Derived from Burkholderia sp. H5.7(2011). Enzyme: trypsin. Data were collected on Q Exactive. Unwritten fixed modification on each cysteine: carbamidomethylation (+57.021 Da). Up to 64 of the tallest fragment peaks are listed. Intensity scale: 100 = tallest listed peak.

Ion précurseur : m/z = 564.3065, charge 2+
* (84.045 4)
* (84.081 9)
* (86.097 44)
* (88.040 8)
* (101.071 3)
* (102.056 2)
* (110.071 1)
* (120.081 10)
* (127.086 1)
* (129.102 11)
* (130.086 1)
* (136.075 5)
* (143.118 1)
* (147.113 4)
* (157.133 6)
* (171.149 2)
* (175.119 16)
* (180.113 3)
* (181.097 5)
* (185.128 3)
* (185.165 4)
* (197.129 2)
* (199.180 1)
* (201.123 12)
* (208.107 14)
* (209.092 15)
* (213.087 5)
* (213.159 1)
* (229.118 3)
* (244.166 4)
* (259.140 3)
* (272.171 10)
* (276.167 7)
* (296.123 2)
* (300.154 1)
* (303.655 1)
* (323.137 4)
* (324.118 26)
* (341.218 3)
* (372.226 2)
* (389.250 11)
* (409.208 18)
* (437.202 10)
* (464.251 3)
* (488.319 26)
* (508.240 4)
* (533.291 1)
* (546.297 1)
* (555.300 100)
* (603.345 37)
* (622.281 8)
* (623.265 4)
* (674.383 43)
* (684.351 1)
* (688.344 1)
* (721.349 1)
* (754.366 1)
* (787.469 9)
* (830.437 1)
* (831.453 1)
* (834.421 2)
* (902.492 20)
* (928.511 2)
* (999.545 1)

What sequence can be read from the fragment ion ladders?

The uncharged mass of the precursor at m/z 564.3065 (2+) is 1126.598 Da.

y series (read from the C-terminus; start 19.018, water plus a proton):
y1 175.119: +156.101 = R
y2 276.167: +101.048 = T
y3 389.250: +113.083 = L/I
y4 488.319: +99.069 = V
y5 603.345: +115.026 = D
y6 674.383: +71.038 = A
y7 787.469: +113.086 = L/I
y8 902.492: +115.023 = D
y9 999.545: +97.053 = P
The last y ion falls 128.06 short of MH+, which corresponds to Q

The matched peptide reads QPDLADVLTR and has a calculated mass of 1126.598 Da. The ladders do not distinguish L from I.

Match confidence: 99%
Explained peaks: precursor-H2O++ (555.300), imm L/I (86.097), y6 (674.383), y5 (603.345), y4 (488.319), b3-NH3 (324.118), y8 (902.492), y1 (175.119), b2-NH3 (209.092), b2-H2O (208.107), internal DL-CO (201.123), y3 (389.250), b4-NH3 (437.202), y7 (787.469), b6-H2O (622.281), imm D (88.040), y2 (276.167), internal LA-CO (157.133), internal PD (213.087), b5-NH3 (508.240), b6-NH3 (623.265), internal VL-CO (185.165), b3-H2O (323.137), imm Q-NH3 (84.045), internal LA (185.128), y2-NH3 (259.140), internal DL (229.118), a1 (101.071), y3-NH3 (372.226), b7-H2O (721.349), y9 (999.545), internal DLA (300.154), internal VL (213.159)